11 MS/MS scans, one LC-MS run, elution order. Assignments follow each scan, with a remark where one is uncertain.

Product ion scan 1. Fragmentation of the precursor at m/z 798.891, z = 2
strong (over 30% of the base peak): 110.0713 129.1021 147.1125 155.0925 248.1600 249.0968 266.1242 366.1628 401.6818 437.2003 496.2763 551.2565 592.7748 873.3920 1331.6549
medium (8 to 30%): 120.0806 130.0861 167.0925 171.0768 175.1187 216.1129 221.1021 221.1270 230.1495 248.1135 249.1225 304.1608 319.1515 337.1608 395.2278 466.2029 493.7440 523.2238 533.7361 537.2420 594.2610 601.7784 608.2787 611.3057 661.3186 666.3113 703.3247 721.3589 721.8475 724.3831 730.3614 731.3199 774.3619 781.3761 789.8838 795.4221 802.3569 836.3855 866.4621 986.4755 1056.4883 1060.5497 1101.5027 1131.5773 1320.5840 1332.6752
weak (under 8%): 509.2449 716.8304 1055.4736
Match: HQAEAH(cam)AAIDTFTK (fair)
Fragment ions:
147.1125 y1
248.1600 y2
395.2278 y3
496.2763 y4
611.3057 y5
724.3831 y6
795.4221 y7
866.4621 y8
1131.5773 y10
1331.6549 y12
730.3614 y13²⁺
266.1242 b2
337.1608 b3
466.2029 b4
537.2420 b5
731.3199 b6
802.3569 b7
401.6818 b7²⁺
873.3920 b8
437.2003 b8²⁺
986.4755 b9
493.7440 b9²⁺
1101.5027 b10
551.2565 b10²⁺
601.7784 b11²⁺
129.1021 y1-H2O
130.0861 y1-NH3
230.1495 y2-H2O
721.3589 y13-H2O²⁺
721.8475 y13-NH3²⁺
248.1135 b2-H2O
249.0968 b2-NH3
319.1515 b3-H2O
592.7748 b11-H2O²⁺
666.3113 b12-H2O²⁺
716.8304 b13-H2O²⁺
509.2449 a5
703.3247 a6
774.3619 a7
789.8838 precursor-H2O²⁺
221.1270 int(TF-CO)
249.1225 int(TF)
110.0713 imm. H
120.0806 imm. F

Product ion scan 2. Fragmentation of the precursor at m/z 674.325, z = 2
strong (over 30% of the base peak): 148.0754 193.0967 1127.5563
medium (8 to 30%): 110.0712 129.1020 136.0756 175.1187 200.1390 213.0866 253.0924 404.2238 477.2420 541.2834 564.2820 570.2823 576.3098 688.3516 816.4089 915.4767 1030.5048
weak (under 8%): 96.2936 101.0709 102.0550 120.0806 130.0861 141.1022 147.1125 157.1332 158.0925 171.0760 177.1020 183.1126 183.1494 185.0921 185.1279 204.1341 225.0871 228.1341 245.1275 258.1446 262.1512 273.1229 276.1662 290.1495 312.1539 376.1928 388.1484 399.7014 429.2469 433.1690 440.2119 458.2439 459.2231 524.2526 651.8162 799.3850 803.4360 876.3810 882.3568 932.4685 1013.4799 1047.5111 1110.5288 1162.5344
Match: (cam)-YPDVQFHQTR (good)
Intensity explained: 66%
Backbone bonds with an ion: 9 of 9
Fragment ions:
175.1187 y1
276.1662 y2
404.2238 y3
541.2834 y4
688.3516 y5
816.4089 y6
915.4767 y7
458.2439 y7²⁺
1030.5048 y8
1127.5563 y9
564.2820 y9²⁺
433.1690 b3
158.0925 y1-NH3
524.2526 y4-NH3
799.3850 y6-NH3
399.7014 y6-H2O²⁺
1013.4799 y8-NH3
1110.5288 y9-NH3
193.0967 a1
290.1495 a2
185.0921 int(PD-CO)
200.1390 int(VQ-CO)
213.0866 int(PD)
228.1341 int(VQ)
312.1539 int(PDV)
440.2119 int(PDVQ)
101.0709 imm. Q
110.0712 imm. H
120.0806 imm. F
136.0756 imm. Y

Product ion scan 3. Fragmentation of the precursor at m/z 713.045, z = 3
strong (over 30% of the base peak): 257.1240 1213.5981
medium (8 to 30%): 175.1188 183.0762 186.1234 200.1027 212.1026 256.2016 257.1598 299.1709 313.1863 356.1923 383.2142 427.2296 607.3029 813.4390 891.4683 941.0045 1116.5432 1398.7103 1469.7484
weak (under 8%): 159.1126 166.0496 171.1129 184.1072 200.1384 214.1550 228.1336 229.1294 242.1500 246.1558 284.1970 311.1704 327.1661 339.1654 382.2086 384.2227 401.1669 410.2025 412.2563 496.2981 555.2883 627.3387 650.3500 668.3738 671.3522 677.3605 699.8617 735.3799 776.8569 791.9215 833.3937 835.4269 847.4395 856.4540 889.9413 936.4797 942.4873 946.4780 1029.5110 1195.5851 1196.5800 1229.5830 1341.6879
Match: (cam)-AQVAQIAGKPSSEVSMIHAR (fair)
Fragment ions:
175.1188 y1
246.1558 y2
383.2142 y3
496.2981 y4
627.3387 y5
813.4390 y7
942.4873 y8
1029.5110 y9
1116.5432 y10
1213.5981 y11
607.3029 y11²⁺
1341.6879 y12
671.3522 y12²⁺
1398.7103 y13
699.8617 y13²⁺
1469.7484 y14
735.3799 y14²⁺
791.9215 y15²⁺
891.4683 y17²⁺
941.0045 y18²⁺
257.1240 b2
356.1923 b3
427.2296 b4
555.2883 b5
668.3738 b6
1195.5851 y11-H2O
1196.5800 y11-NH3
847.4395 y16-NH3²⁺
339.1654 b3-NH3
410.2025 b4-NH3
229.1294 a2
171.1129 int(VA)
186.1234 int(GK)
200.1027 int(AQ)
200.1384 int(QV-CO)
214.1550 int(QI-CO)
228.1336 int(QV)
242.1500 int(QI)
257.1598 int(AGK)
299.1709 int(QVA)
313.1863 int(AQI)
384.2227 int(AQIA)
401.1669 int(PSSE)
412.2563 int(VAQI)

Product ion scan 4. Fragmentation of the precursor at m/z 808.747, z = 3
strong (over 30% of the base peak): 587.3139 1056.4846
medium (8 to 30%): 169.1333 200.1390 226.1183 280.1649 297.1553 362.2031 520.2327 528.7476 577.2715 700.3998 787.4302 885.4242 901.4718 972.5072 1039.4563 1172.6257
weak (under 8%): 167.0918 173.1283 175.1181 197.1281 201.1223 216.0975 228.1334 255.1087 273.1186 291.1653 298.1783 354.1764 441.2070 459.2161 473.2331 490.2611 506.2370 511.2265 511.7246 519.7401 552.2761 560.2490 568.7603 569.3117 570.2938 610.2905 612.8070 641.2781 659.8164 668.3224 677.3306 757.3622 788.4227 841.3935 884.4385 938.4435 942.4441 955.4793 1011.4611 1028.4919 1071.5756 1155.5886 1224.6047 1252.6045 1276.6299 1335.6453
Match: (cam)-SQTVHFQGNPVTVANSIPQAGSK (fair)
Fragment ions:
291.1653 y3
362.2031 y4
490.2611 y5
587.3139 y6
700.3998 y7
787.4302 y8
901.4718 y9
972.5072 y10
1071.5756 y11
1172.6257 y12
273.1186 b2
473.2331 b4
610.2905 b5
757.3622 b6
885.4242 b7
942.4441 b8
1056.4846 b9
528.7476 b9²⁺
577.2715 b10²⁺
1252.6045 b11
677.3306 b12²⁺
884.4385 y9-NH3
955.4793 y10-NH3
1155.5886 y12-NH3
255.1087 b2-H2O
1039.4563 b9-NH3
519.7401 b9-H2O²⁺
520.2327 b9-NH3²⁺
568.7603 b10-NH3²⁺
1335.6453 b12-H2O
668.3224 b12-H2O²⁺
1028.4919 a9
1224.6047 a11
169.1333 int(PV-CO)
173.1283 int(TV-CO)
197.1281 int(PV)
201.1223 int(TV)
216.0975 int(AGS)
226.1183 int(PQ)
280.1649 int(PVT-H2O)
297.1553 int(PQA)
298.1783 int(PVT)
354.1764 int(PQAG)
441.2070 int(PQAGS)

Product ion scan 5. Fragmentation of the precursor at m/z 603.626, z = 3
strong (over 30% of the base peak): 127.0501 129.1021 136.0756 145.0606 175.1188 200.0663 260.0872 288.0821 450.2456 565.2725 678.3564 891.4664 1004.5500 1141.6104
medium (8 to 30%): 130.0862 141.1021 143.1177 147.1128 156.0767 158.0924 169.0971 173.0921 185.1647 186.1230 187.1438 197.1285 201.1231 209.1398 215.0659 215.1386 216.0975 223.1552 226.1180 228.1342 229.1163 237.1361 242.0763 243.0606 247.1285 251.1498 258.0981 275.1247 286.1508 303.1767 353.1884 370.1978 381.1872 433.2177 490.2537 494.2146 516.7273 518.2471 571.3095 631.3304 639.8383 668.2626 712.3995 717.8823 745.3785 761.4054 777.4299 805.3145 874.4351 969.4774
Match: (cam)-DDSGVHHLNVLDFQR (fair)
Fragment ions:
175.1188 y1
303.1767 y2
450.2456 y3
565.2725 y4
678.3564 y5
777.4299 y6
891.4664 y7
1004.5500 y8
1141.6104 y9
571.3095 y9²⁺
639.8383 y10²⁺
717.8823 y12²⁺
761.4054 y13²⁺
288.0821 b2
668.2626 b6
805.3145 b7
516.7273 b9²⁺
158.0924 y1-NH3
286.1508 y2-NH3
433.2177 y3-NH3
874.4351 y7-NH3
631.3304 y10-NH3²⁺
145.0606 a1
260.0872 a2
201.1231 int(LD-CO)
209.1398 int(VH-CO)
223.1552 int(HL-CO)
228.1342 int(LN)
229.1163 int(LD)
237.1361 int(VH)
247.1285 int(HH-CO)
251.1498 int(HL)
275.1247 int(HH)
381.1872 int(SGVH)

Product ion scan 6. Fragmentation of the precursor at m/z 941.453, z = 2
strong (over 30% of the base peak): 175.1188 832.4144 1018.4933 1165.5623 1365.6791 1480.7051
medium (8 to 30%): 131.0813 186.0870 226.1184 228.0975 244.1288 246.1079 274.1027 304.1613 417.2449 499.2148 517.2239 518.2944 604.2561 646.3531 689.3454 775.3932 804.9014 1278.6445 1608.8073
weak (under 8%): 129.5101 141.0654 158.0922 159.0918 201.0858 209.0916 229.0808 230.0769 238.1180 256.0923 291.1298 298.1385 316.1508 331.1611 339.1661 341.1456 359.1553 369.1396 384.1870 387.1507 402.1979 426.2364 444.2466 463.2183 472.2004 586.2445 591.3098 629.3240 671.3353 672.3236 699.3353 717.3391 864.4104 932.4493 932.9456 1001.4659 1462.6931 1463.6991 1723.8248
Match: (cam)-TDKDSLFWGEQTIER (good)
Intensity explained: 87%
Backbone bonds with an ion: 14 of 14
Fragment ions:
175.1188 y1
304.1613 y2
417.2449 y3
518.2944 y4
646.3531 y5
775.3932 y6
832.4144 y7
1018.4933 y8
1165.5623 y9
1278.6445 y10
1365.6791 y11
1480.7051 y12
1608.8073 y13
804.9014 y13²⁺
1723.8248 y14
274.1027 b2
402.1979 b3
517.2239 b4
604.2561 b5
717.3391 b6
864.4104 b7
158.0922 y1-NH3
629.3240 y5-NH3
1001.4659 y8-NH3
1462.6931 y12-H2O
256.0923 b2-H2O
384.1870 b3-H2O
499.2148 b4-H2O
586.2445 b5-H2O
699.3353 b6-H2O
131.0813 a1
246.1079 a2
689.3454 a6
932.4493 precursor-H2O²⁺
932.9456 precursor-NH3²⁺
244.1288 int(DK)
298.1385 int(DSL-H2O)
316.1508 int(DSL)
331.1611 int(KDS)
359.1553 int(DKD)
444.2466 int(KDSL)
463.2183 int(DSLF)
159.0918 imm. W
1463.6991 y12-H2O isotope

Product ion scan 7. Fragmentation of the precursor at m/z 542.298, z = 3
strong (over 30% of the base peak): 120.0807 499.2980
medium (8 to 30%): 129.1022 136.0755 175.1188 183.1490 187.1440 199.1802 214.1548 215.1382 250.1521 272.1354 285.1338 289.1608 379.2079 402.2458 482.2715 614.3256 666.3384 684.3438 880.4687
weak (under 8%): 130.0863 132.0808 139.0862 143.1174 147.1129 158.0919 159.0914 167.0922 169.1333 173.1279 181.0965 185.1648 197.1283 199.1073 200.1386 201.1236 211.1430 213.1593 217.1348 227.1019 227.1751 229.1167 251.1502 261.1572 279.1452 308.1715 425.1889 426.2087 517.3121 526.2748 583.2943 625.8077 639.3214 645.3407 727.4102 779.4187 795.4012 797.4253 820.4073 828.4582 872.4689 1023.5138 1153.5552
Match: (cam)-ALHFGTLTIDPINR (fair) / ALH(cam)FGTLTIDPINR (speculative)
Positional isomers that this scan does not fully resolve.
Fragment ions under the best match:
175.1188 y1
289.1608 y2
402.2458 y3
499.2980 y4
250.1521 y4²⁺
614.3256 y5
727.4102 y6
828.4582 y7
379.2079 b3
526.2748 b4
583.2943 b5
684.3438 b6
797.4253 b7
158.0919 y1-NH3
272.1354 y2-NH3
482.2715 y4-NH3
666.3384 b6-H2O
779.4187 b7-H2O
880.4687 b8-H2O
214.1548 a2
183.1490 int(PI-CO)
187.1440 int(TL-CO)
197.1283 int(TL-H2O)
201.1236 int(ID-CO)
211.1430 int(PI)
215.1382 int(TL)
229.1167 int(ID)
251.1502 int(LH)
285.1338 int(HF)
120.0807 imm. F

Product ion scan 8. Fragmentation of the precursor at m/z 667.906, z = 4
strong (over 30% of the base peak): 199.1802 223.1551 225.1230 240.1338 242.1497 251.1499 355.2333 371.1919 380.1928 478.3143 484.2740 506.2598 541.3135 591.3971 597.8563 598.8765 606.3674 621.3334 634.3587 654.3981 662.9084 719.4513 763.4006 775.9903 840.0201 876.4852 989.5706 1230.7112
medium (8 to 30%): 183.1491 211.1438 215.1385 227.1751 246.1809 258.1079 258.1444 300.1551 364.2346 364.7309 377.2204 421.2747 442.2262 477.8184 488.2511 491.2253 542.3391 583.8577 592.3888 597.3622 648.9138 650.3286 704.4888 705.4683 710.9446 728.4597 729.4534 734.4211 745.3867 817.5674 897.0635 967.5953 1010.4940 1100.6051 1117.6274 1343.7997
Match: IQEIHIKVIHILIQLIEKEMVK isolated at M+1 (firm)
Intensity explained: 73%
Backbone bonds with an ion: 16 of 21
Fragment ions:
246.1809 y2
377.2204 y3
506.2598 y4
634.3587 y5
763.4006 y6
876.4852 y7
989.5706 y8
1117.6274 y9
1230.7112 y10
1343.7997 y11
967.5953 y16²⁺
242.1497 b2
371.1919 b3
484.2740 b4
621.3334 b5
734.4211 b6
606.3674 b10²⁺
662.9084 b11²⁺
719.4513 b12²⁺
775.9903 b13²⁺
840.0201 b14²⁺
488.2511 y4-H2O
745.3867 y6-H2O
1100.6051 y9-NH3
225.1230 b2-NH3
597.3622 b10-H2O²⁺
597.8563 b10-NH3²⁺
654.3981 b11-NH3²⁺
199.1802 int(IL-CO)
223.1551 int(IH-CO)
227.1751 int(IL)
240.1338 int(EK-H2O)
251.1499 int(IH)
258.1079 int(QE)
258.1444 int(EK)
355.2333 int(LIQ)
364.2346 int(IHI)
380.1928 int(EIH)
478.3143 int(HIKV)

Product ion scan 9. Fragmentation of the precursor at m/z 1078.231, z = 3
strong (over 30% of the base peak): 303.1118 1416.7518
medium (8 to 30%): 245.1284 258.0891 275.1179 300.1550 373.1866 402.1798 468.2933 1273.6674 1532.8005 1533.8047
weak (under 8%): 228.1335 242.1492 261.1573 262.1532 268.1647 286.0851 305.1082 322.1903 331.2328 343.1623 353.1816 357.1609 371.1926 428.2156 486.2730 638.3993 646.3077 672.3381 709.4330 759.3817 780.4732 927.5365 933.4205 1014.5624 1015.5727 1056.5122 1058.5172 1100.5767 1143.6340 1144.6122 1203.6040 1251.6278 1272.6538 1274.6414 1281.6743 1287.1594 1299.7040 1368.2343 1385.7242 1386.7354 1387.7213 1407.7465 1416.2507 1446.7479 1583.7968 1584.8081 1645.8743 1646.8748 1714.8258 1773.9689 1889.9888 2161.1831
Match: (cam)-MNVPFQLADSALDKLFLEESFAAGLHALK (fair)
Fragment ions:
331.2328 y3
468.2933 y4
638.3993 y6
709.4330 y7
780.4732 y8
927.5365 y9
1014.5624 y10
1143.6340 y11
1272.6538 y12
1385.7242 y13
1532.8005 y14
1645.8743 y15
1773.9689 y16
1416.2507 y26²⁺
303.1118 b2
402.1798 b3
646.3077 b5
1407.7465 y26-NH3²⁺
286.0851 b2-NH3
275.1179 a2
242.1492 int(QL)
245.1284 int(PF)
261.1573 int(LF)
300.1550 int(LAD)
373.1866 int(PFQ)
428.2156 int(QLAD)
486.2730 int(PFQL)
1273.6674 y12 isotope
1386.7354 y13 isotope
1533.8047 y14 isotope
1646.8748 y15 isotope

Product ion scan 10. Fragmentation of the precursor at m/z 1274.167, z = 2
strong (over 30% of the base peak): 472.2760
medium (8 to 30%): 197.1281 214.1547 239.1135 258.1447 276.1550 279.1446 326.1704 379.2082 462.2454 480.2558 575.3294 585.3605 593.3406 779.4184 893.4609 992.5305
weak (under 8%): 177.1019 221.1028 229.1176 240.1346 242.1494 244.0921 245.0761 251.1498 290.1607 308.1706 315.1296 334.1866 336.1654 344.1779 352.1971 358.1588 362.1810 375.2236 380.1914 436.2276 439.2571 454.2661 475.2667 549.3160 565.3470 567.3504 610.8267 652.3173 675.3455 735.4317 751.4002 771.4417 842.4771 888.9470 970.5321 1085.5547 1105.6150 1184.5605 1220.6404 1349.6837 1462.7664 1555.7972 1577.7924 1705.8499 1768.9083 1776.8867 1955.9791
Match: (cam)-AIHTLWNVLDELDQAWLPVEK (tentative) / AIH(cam)TLWNVLDELDQAWLPVEK (speculative)
Positional isomers that this scan does not fully resolve.
Fragment ions under the best match:
276.1550 y2
375.2236 y3
472.2760 y4
585.3605 y5
771.4417 y6
842.4771 y7
970.5321 y8
1085.5547 y9
1555.7972 y13
1768.9083 y15
242.1494 b2
379.2082 b3
480.2558 b4
593.3406 b5
779.4184 b6
893.4609 b7
992.5305 b8
1105.6150 b9
1220.6404 b10
610.8267 b10²⁺
1349.6837 b11
675.3455 b11²⁺
1462.7664 b12
1577.7924 b13
1705.8499 b14
1776.8867 b15
888.9470 b15²⁺
258.1447 y2-H2O
454.2661 y4-H2O
567.3504 y5-H2O
462.2454 b4-H2O
575.3294 b5-H2O
214.1547 a2
565.3470 a5
197.1281 int(PV)
221.1028 int(HT-H2O)
229.1176 int(LD)
239.1135 int(HT)
244.0921 int(DQ)
245.0761 int(DE)
251.1498 int(IH)
315.1296 int(DQA)
326.1704 int(PVE)
334.1866 int(IHT-H2O)
352.1971 int(IHT)
358.1588 int(LDE)
439.2571 int(LPVE)

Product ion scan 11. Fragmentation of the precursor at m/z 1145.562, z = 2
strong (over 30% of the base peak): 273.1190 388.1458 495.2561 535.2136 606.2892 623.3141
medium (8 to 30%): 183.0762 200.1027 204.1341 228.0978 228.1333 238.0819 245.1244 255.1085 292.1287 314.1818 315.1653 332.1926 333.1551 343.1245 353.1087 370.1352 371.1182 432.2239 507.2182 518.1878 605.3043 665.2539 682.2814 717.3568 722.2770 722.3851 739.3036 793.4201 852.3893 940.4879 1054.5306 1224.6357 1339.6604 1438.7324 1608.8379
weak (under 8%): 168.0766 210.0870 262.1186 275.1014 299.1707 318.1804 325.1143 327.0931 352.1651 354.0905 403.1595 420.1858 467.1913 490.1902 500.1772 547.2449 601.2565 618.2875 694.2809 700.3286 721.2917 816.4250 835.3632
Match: (cam)-NTDFFGLVDGLNFAVQYQGK (tentative)
Fragment ions:
204.1341 y2
332.1926 y3
495.2561 y4
623.3141 y5
722.3851 y6
793.4201 y7
940.4879 y8
1054.5306 y9
1224.6357 y11
1339.6604 y12
1438.7324 y13
1608.8379 y15
273.1190 b2
388.1458 b3
535.2136 b4
682.2814 b5
739.3036 b6
852.3893 b7
314.1818 y3-H2O
315.1653 y3-NH3
606.2892 y5-NH3
255.1085 b2-H2O
370.1352 b3-H2O
371.1182 b3-NH3
518.1878 b4-NH3
665.2539 b5-NH3
721.2917 b6-H2O
722.2770 b6-NH3
835.3632 b7-NH3
245.1244 a2
507.2182 a4
228.1333 int(LN)
262.1186 int(NF)
292.1287 int(QY)
299.1707 int(AVQ)
318.1804 int(FGL)
333.1551 int(NFA)
352.1651 int(FFG)
420.1858 int(QYQ)
432.2239 int(GLNF)
467.1913 int(DFFG)

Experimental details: Source organism: Escherichia coli. Proteins were proteolysed with trypsin. The measurements used Q Exactive as the mass spectrometer and HCD for fragmentation.